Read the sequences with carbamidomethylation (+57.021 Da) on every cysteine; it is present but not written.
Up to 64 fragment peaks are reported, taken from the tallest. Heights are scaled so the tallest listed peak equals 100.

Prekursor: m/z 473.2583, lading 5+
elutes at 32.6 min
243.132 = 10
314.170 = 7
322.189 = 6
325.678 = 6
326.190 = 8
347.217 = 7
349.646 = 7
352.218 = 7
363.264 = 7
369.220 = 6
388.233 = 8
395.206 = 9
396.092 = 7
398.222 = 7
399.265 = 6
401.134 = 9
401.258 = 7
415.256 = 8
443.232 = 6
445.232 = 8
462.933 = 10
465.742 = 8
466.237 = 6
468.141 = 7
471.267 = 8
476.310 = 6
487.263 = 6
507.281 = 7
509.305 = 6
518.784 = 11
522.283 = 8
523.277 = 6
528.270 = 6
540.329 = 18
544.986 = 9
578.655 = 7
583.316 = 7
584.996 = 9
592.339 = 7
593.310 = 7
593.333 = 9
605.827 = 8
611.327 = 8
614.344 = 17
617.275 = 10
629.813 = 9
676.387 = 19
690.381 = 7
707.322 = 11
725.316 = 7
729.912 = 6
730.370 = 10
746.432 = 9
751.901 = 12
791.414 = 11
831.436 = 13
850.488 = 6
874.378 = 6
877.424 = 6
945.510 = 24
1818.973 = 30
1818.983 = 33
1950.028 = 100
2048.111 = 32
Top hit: IEAVMADLHRPLAHDAPRPPR
Conf.: firm
Other candidates: none in contention
Mods: none; Formula: C103H168N34O28S; Calculated monoisotopic mass: 2361.2488 Da; Source protein: Anthranilate synthase component 1 (trpE, A0A0H3C9J6); Taxon: Caulobacter vibrioides; Measured neutral mass: 2361.255 Da; Stretches of unproven order: I1-E2, H9-A13, H14-D15, A16-R18, P19-R21
Assigned peaks:
243.132 b2
314.170 b3
322.189 internal LAH
347.217 y6^2+
369.220 y3
507.281 y13^3+
544.986 y14^3+
583.316 y15^3+
676.387 y6-NH3
751.901 y13-NH3^2+
791.414 y7-NH3
945.510 y8
1818.983 y16
1950.028 y17

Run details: Organism: Caulobacter vibrioides NA1000. Experimental condition: strain: NA1000; material: whole cells. Proteolysis: trypsin. Measured on timsTOF Pro.